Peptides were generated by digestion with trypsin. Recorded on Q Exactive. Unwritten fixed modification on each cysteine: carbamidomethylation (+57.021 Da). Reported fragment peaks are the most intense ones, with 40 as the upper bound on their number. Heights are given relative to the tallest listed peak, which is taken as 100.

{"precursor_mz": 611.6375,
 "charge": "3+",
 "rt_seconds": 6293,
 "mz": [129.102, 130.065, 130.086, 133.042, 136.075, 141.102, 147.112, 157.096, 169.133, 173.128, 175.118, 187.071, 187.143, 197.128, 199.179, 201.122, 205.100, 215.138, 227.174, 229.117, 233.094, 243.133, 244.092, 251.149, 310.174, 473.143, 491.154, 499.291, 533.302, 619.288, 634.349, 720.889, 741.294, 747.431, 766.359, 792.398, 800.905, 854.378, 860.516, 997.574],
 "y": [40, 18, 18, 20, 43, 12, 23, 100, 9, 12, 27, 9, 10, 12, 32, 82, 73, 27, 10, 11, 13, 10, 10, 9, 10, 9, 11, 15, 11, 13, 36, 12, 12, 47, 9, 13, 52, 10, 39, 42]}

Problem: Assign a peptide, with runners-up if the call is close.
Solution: TMCDNTLHLLTTTVGR (secure, 99%)

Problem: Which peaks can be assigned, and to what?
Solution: 133.042 (imm. C(cam)), 175.118 (y1+), 205.100 (a2+), 233.094 (b2+), 491.154 (int(CDNT)), 499.291 (y9++), 533.302 (y5+), 634.349 (y6+), 720.889 (y13++), 747.431 (y7+), 792.398 (y14-NH3++), 800.905 (y14++), 860.516 (y8+), 997.574 (y9+)

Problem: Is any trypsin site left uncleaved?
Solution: No site was missed.